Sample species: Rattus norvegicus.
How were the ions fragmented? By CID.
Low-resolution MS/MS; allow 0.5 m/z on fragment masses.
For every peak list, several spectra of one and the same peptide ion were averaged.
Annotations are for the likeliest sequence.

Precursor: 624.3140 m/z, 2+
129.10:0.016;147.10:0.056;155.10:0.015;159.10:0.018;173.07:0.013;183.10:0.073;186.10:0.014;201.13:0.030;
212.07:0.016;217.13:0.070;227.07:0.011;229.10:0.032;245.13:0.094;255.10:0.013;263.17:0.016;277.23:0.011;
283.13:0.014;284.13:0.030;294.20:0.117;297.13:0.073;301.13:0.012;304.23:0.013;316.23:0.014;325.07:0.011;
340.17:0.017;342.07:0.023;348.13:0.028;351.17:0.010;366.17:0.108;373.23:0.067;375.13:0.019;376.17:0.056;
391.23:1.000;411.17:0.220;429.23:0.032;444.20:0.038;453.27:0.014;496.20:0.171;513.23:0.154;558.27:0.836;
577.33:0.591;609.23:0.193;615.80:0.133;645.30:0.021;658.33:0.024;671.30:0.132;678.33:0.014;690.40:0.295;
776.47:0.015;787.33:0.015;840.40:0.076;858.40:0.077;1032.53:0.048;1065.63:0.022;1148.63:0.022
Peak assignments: y1 +K (147.10), y2 +F (294.20), y3 +P (391.23), y4 +W (577.33), y5 +L (690.40), y8 +NNF (1065.63), b2 +E(-18.01)A (183.10), b3 +N (297.13), b4 +N (411.17), b5 +F (558.27), b6 +L (671.30), y3-H2O (373.23), b7-NH3 (840.40), a2 (155.10), imm(W) (159.10)
Peptide: E(-18.01)ANNFLWPFK 99%
Mods: cyclisation to pyroglutamate on E1
Calculated mass: 1246.6135 Da
Source protein: Large ribosomal subunit protein uL30 (Rpl7, P05426)
Location: 215-224
Taxon: Rattus norvegicus
Order not shown by the fragments: E1-A2